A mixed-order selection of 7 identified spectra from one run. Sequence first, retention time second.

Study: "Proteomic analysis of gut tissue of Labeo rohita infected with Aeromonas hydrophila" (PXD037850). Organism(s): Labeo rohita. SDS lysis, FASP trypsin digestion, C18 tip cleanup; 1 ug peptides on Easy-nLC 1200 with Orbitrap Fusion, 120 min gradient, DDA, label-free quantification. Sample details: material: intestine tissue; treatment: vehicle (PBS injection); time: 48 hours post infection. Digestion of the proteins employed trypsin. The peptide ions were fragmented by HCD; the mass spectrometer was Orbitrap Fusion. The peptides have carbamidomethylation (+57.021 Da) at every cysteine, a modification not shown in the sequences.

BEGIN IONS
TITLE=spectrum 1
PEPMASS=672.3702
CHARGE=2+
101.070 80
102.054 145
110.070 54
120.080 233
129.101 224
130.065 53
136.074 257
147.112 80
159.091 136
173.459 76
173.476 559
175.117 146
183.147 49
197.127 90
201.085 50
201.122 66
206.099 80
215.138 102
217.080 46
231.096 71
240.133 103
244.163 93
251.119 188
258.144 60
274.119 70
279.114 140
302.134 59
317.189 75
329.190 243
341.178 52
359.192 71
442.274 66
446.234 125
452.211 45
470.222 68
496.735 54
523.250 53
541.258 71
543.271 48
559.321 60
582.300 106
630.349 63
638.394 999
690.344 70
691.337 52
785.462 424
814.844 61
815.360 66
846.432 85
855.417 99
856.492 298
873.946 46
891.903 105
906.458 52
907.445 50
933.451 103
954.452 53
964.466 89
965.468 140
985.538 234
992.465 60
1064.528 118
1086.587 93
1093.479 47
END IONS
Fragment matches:
| m/z | ion |
|---|---|
| 102.054 | imm. E |
| 120.080 | imm. F |
| 175.117 | y1 |
| 197.127 | internal PV |
| 201.085 | internal EA |
| 201.122 | internal SL |
| 215.138 | internal LT |
| 231.096 | internal TE |
| 240.133 | b3-H2O |
| 258.144 | b3 |
| 302.134 | internal TEA |
| 329.190 | y3 |
| 341.178 | b4-H2O |
| 359.192 | b4 |
| 442.274 | y4 |
| 470.222 | b5-H2O |
| 541.258 | b6-H2O |
| 638.394 | y6 |
| 785.462 | y7 |
| 856.492 | y8 |
| 985.538 | y9 |
| 1086.587 | y10 |
Best hit: GSLTEAFPVLPGR [firm, 99%]
tR = 75.0 min

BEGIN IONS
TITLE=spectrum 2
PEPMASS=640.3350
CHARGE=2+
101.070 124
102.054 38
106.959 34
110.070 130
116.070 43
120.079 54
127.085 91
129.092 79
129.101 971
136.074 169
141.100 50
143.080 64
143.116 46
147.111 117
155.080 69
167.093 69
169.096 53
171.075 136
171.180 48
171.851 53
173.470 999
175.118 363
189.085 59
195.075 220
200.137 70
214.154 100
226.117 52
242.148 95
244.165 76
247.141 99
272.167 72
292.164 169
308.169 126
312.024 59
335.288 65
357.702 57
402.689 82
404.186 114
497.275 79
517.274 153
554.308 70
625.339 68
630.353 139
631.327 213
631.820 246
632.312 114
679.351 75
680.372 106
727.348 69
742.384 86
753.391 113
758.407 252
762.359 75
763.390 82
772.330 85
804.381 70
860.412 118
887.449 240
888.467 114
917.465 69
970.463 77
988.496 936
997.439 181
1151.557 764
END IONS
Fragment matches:
| m/z | ion |
|---|---|
| 101.070 | imm. Q |
| 102.054 | imm. E |
| 136.074 | imm. Y |
| 175.118 | y1 |
| 292.164 | b2 |
| 404.186 | y3 |
| 517.274 | y4 |
| 630.353 | y5 |
| 631.327 | prec-H2O++ |
| 631.820 | prec-NH3++ |
| 758.407 | y6 |
| 763.390 | b6 |
| 887.449 | y7 |
| 988.496 | y8 |
| 1151.557 | y9 |
Best hit: KYTEQLINDR [firm, 99%]
tR = 33.5 min

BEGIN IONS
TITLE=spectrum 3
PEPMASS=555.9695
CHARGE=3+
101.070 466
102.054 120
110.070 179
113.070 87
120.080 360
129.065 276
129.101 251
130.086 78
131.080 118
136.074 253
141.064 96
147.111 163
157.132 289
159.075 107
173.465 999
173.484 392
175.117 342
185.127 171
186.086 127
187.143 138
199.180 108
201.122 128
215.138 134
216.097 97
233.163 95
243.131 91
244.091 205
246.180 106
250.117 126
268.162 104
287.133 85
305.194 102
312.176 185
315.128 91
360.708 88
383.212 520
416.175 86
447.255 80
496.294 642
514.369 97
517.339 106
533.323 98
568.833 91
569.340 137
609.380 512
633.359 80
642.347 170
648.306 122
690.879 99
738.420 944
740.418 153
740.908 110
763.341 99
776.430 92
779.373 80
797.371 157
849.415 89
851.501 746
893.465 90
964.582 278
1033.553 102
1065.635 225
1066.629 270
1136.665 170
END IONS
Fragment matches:
| m/z | ion |
|---|---|
| 101.070 | a2 |
| 102.054 | imm. E |
| 110.070 | imm. H |
| 129.065 | b2 |
| 131.080 | internal GT-CO |
| 141.064 | internal GT-H2O |
| 157.132 | internal IA-CO |
| 159.075 | internal GT |
| 175.117 | y1 |
| 185.127 | internal IA |
| 186.086 | b3 |
| 187.143 | internal TI-CO |
| 215.138 | internal TI |
| 216.097 | internal TN |
| 243.131 | internal IE |
| 244.091 | internal NE |
| 287.133 | b4 |
| 305.194 | y5++ |
| 312.176 | y2 |
| 315.128 | internal NEA |
| 360.708 | y6-H2O++ |
| 383.212 | y3 |
| 416.175 | internal TNEA |
| 496.294 | y4 |
| 533.323 | y9++ |
| 568.833 | y10++ |
| 609.380 | y5 |
| 633.359 | y11++ |
| 738.420 | y6 |
| 740.908 | y13++ |
| 797.371 | b9-H2O |
| 851.501 | y7 |
| 964.582 | y8 |
| 1065.635 | y9 |
| 1066.629 | y9 iso1 |
| 1136.665 | y10 |
Best hit: GAGTNEATIIEIIAHR [firm, 99%]
tR = 72.6 min

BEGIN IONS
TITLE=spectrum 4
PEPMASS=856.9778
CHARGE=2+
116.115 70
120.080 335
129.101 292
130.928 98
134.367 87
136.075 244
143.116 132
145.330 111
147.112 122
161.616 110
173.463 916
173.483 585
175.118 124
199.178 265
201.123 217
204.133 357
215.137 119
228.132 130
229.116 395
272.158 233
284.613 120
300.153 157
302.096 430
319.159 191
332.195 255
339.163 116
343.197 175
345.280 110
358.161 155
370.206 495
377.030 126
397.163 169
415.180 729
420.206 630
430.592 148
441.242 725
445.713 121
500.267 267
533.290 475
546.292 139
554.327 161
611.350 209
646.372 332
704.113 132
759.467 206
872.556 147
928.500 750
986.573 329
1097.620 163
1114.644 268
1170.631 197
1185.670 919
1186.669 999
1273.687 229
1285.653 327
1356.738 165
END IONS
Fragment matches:
| m/z | ion |
|---|---|
| 129.101 | y1-H2O |
| 147.112 | y1 |
| 201.123 | a2 |
| 204.133 | y2 |
| 229.116 | b2 |
| 300.153 | internal EGI |
| 302.096 | internal DEG |
| 319.159 | y3 |
| 358.161 | b3 |
| 370.206 | internal GIAQ |
| 415.180 | b4 |
| 420.206 | y4 |
| 533.290 | y5 |
| 646.372 | y6 |
| 986.573 | y9 |
| 1097.620 | y10-NH3 |
| 1114.644 | y10 |
| 1185.670 | y11 |
| 1186.669 | y11 iso1 |
Best hit: IDEGIAQNLLLITDGK [firm, 99%]
tR = 91.8 min

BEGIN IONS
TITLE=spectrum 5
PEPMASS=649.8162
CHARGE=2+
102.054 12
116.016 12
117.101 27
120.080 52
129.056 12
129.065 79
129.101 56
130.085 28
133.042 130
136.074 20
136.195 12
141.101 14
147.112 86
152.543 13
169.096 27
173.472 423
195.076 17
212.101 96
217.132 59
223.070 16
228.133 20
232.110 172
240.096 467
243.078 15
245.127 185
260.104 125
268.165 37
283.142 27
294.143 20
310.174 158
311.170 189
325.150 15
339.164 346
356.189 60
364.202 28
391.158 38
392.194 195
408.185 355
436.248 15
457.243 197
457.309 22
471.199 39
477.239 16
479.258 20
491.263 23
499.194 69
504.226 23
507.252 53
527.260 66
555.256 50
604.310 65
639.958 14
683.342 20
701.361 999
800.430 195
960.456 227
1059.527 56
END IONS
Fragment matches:
| m/z | ion |
|---|---|
| 120.080 | imm. F |
| 129.101 | y1-H2O |
| 130.085 | y1-NH3 |
| 133.042 | imm. C(cam) |
| 136.074 | imm. Y |
| 147.112 | y1 |
| 212.101 | a2 |
| 217.132 | internal PF-CO |
| 223.070 | b2-NH3 |
| 228.133 | internal QV |
| 232.110 | internal VC-CO |
| 240.096 | b2 |
| 245.127 | internal PF |
| 260.104 | internal VC |
| 310.174 | y2 |
| 311.170 | a3 |
| 339.164 | b3 |
| 392.194 | internal PFF |
| 457.243 | y3 |
| 471.199 | a4 |
| 491.263 | internal VPFF |
| 499.194 | b4 |
| 504.226 | internal CVPF |
| 555.256 | internal PFFY |
| 604.310 | y4 |
| 701.361 | y5 |
| 800.430 | y6 |
| 960.456 | y7 |
| 1059.527 | y8 |
Best hit: (-17.03)-QQVCVPFFYK [firm, 99%]
tR = 94.7 min

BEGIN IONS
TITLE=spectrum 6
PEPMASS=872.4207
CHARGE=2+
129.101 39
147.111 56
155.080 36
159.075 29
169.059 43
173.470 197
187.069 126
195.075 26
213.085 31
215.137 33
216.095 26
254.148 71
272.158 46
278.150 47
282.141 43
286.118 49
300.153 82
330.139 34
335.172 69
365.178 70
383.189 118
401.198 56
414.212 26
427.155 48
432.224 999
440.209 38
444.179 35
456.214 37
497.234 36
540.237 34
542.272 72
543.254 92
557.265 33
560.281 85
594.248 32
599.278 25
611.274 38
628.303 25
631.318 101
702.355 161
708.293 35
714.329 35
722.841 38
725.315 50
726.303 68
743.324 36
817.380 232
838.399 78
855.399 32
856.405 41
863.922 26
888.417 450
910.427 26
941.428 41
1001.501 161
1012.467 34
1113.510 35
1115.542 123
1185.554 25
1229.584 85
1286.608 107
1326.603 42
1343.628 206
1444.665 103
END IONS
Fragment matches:
| m/z | ion |
|---|---|
| 129.101 | y1-H2O |
| 147.111 | y1 |
| 155.080 | internal PG |
| 159.075 | a2 |
| 169.059 | b2-H2O |
| 187.069 | b2 |
| 215.137 | internal IT |
| 216.095 | internal TGG |
| 272.158 | a3 |
| 278.150 | y2 |
| 282.141 | b3-H2O |
| 286.118 | internal PGM |
| 300.153 | b3 |
| 330.139 | internal TGGN |
| 335.172 | y3 |
| 383.189 | b4-H2O |
| 401.198 | b4 |
| 414.212 | y4-H2O |
| 432.224 | y4 |
| 440.209 | b5-H2O |
| 497.234 | b6-H2O |
| 543.254 | y5-NH3 |
| 560.281 | y5 |
| 611.274 | b7-H2O |
| 631.318 | y6 |
| 702.355 | y7 |
| 714.329 | y15-NH3++ |
| 722.841 | y15++ |
| 725.315 | b8-H2O |
| 726.303 | b8-NH3 |
| 743.324 | b8 |
| 817.380 | y8 |
| 838.399 | b9-H2O |
| 856.405 | b9 |
| 888.417 | y9 |
| 910.427 | b10-NH3 |
| 1001.501 | y10 |
| 1113.510 | b12 |
| 1115.542 | y11 |
| 1229.584 | y12 |
| 1286.608 | y13 |
| 1326.603 | y14-NH3 |
| 1343.628 | y14 |
| 1444.665 | y15 |
Best hit: EGITGGNNLADAAQPGMK [firm, 99%]
tR = 52.2 min

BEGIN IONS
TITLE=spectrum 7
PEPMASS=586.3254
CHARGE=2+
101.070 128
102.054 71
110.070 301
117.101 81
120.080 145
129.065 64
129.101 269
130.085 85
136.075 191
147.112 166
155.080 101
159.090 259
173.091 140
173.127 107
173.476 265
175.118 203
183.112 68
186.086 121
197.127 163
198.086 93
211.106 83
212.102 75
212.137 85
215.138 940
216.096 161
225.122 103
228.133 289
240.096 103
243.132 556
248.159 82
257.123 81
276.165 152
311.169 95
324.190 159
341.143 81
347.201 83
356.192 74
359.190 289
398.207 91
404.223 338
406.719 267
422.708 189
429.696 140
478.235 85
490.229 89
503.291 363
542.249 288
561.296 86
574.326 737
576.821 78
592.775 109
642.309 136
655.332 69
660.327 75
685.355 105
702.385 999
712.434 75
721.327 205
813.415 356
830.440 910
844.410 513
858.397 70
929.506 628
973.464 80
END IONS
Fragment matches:
| m/z | ion |
|---|---|
| 101.070 | imm. Q |
| 102.054 | a1 |
| 175.118 | y1 |
| 215.138 | a2 |
| 225.122 | b2-H2O |
| 228.133 | internal VQ |
| 243.132 | b2 |
| 257.123 | internal QQ |
| 276.165 | y2 |
| 324.190 | b3-H2O |
| 356.192 | internal VQQ |
| 404.223 | y3 |
| 406.719 | y7-H2O++ |
| 503.291 | y4 |
| 574.326 | y5 |
| 685.355 | y6-NH3 |
| 702.385 | y6 |
| 813.415 | y7-NH3 |
| 830.440 | y7 |
| 929.506 | y8 |
Best hit: EIVQQAVQTR [firm, 99%]
tR = 36.4 min